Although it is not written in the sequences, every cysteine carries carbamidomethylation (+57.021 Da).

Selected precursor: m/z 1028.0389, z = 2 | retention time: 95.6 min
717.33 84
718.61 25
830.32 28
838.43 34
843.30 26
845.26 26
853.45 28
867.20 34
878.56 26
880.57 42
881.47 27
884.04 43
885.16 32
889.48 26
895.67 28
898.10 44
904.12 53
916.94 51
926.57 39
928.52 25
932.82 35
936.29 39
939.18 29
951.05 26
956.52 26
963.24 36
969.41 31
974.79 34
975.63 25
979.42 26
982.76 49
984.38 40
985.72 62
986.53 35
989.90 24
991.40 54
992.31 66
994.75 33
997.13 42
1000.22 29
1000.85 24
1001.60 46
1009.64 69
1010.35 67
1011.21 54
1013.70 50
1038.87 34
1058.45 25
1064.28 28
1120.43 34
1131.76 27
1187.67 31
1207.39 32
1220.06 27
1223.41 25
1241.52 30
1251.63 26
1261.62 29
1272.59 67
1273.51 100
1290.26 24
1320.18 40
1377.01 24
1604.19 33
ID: NYYNDITLNNLGLISSLK
Match probability: 90%
Modifications: none | Precursor error: -2.5 ppm | Matched intensity: 16% | Backbone bonds with an ion: 6 of 17 | Observed mass: 2054.063 Da | Order not fixed by the main ion series: N1-Y2, Y3-I6, G12-K18
Peaks accounted for: 717.33: y7+ | 1272.59: y12+ | 884.04: b7+ | 997.13: b8+ | 867.20: b7-NH3+ | 830.32: y8+ | 889.48: y16++ | 979.42: b8-H2O+ | 1058.45: y10+

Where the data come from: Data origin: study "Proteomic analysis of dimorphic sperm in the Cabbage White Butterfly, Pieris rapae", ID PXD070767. Material from Pieris rapae rapae was analysed. Sample conditions: health: wild-caught adult male. Proteins were cut into peptides with trypsin. How were the spectra acquired? On Orbitrap Fusion Lumos, using CID. Fragment tolerance: 0.5 m/z.